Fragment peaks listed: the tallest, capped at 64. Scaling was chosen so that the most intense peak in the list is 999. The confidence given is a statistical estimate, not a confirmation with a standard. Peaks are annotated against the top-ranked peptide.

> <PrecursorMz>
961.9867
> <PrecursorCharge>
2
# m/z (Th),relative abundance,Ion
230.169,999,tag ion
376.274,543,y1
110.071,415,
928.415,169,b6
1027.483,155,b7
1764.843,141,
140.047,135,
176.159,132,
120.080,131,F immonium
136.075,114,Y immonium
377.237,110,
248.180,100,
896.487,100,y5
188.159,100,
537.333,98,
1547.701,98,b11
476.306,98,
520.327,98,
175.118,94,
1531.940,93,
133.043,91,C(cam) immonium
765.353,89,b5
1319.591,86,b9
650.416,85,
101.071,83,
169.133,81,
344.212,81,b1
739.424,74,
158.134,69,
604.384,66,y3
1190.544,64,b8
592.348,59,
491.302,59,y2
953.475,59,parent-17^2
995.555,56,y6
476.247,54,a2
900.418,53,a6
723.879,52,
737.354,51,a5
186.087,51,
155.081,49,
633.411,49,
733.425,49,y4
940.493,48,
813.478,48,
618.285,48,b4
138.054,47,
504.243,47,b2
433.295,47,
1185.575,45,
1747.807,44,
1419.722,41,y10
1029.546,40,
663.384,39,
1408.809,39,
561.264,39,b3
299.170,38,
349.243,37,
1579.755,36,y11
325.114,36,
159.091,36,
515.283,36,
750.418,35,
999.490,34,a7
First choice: (tmt)-NC(cam)GGFYVYELDK(tmt)
Estimated probability: 99%
Formula: C82[13C]8H133N17[15N]2O25S
Share of listed intensity explained: 54%
Backbone bonds with an ion: 11 of 11
Neutral mass: 1921.959 Da

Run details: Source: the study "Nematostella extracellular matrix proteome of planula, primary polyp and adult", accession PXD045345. organism=Nematostella vectensis. Recorded for this sample: material: decellularized mesoglea (extracellular matrix). The sample was digested using trypsin. The instrument used was Q Exactive.